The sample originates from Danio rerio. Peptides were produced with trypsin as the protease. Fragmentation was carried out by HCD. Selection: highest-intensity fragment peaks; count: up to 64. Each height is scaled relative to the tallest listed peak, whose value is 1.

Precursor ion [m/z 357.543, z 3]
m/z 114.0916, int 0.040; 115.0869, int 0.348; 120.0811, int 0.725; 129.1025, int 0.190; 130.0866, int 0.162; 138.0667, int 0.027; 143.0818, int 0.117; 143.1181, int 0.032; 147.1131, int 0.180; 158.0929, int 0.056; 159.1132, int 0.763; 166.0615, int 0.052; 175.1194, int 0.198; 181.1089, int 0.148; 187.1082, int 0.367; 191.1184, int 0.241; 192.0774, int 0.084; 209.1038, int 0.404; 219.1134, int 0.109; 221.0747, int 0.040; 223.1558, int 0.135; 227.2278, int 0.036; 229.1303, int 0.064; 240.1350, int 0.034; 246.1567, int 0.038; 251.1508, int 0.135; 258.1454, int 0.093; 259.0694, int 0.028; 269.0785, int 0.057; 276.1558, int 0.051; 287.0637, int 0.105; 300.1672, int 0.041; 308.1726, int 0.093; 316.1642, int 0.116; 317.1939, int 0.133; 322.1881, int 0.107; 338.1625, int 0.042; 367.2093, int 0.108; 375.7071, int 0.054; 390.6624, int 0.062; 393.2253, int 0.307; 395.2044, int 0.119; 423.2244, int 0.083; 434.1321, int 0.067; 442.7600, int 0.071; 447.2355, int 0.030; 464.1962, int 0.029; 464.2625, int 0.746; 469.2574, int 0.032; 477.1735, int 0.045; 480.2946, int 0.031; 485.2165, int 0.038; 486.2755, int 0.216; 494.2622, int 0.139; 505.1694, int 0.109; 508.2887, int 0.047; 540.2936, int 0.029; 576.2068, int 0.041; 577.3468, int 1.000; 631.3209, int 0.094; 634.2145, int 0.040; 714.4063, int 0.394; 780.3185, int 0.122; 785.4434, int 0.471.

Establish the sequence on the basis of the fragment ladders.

The 3+ precursor at m/z 357.543 corresponds to a neutral mass of 1069.607 Da.

y series, C-terminal end first, starting from the mass of water plus a proton (19.018):
y1 175.1194: +156.1016 = R
y2 246.1567: +71.0373 = A
y3 317.1939: +71.0372 = A
y4 464.2625: +147.0686 = F
y5 577.3468: +113.0843 = L/I
y6 714.4063: +137.0595 = H
y7 785.4434: +71.0371 = A
Mass difference, last y ion to MH+: 285.17 = a gap, not read here

Together the steps give <gap 285.17>AHLFAAR, with each open stretch written as its mass. L = Leu or Ile.

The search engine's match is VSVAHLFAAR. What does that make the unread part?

Gap 285.17 -> VSV (285.169)
Its calculated mass is 1069.603 Da, and the precursor gives 1069.607.

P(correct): 0.99
Labelled peaks: 577.3468 y(5), 159.1132 a(2), 464.2625 y(4), 120.0811 immonium F, 785.4434 y(7), 209.1038 int(AH), 714.4063 y(6), 187.1082 b(2), 115.0869 int(AA-CO), 393.2253 y(7)²⁺, 191.1184 int(FA-CO), 486.2755 y(9)²⁺, 175.1194 y(1), 181.1089 int(AH-CO), 223.1558 int(HL-CO), 251.1508 int(HL), 317.1939 y(3), 395.2044 int(SVAH), 143.0818 int(AA), 219.1134 int(FA), 322.1881 int(AHL), 308.1726 int(VAH), 258.1454 int(SVA), 442.7600 y(8)²⁺, 229.1303 y(2)-NH3, 158.0929 y(1)-NH3, 300.1672 y(3)-NH3, 246.1567 y(2), 240.1350 int(SVA-H2O), 469.2574 int(AHLF), 447.2355 y(4)-NH3